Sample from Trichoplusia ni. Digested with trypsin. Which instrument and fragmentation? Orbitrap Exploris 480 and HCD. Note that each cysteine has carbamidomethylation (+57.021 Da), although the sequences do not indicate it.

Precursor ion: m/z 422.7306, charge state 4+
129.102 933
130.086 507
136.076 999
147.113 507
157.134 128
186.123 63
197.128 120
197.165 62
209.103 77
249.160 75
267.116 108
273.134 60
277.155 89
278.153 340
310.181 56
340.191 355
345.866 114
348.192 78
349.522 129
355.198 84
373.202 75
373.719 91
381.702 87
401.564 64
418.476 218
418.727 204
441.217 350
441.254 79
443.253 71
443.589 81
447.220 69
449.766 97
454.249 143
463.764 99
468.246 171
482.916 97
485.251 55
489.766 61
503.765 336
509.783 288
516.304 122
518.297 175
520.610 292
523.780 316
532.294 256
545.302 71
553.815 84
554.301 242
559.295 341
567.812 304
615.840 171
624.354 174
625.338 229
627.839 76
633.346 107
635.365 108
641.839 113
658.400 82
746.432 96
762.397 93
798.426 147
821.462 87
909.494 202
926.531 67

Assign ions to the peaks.
y1-H2O 129.102, y1-NH3 130.086, imm. Y 136.076, y1 147.113, internal HA 209.103, internal LY-CO 249.160, internal LY 277.155, y2 278.153, b3-NH3 340.191, internal ALY 348.192, b8^3 355.198, b6-NH3^2 373.719, y6^2 381.702, p-NH3^4 418.476, p-NH3^4 isotope 418.727, y3 441.217, b7^2 463.764, y11^3 482.916, internal LYHA 485.251, y12^3 520.610, b8-NH3^2 523.780, b8^2 532.294, y4 554.301, b9-NH3^2 559.295, b9^2 567.812, b10-NH3^2 615.840, b10^2 624.354, y5 625.338, b5-NH3 633.346, b6-NH3 746.432, y6 762.397, b7-NH3 909.494

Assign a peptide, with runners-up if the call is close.
* KIDRHLYHALYMK [0.90]

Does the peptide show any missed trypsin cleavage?
Number missed: 2, directly after K1 and R4.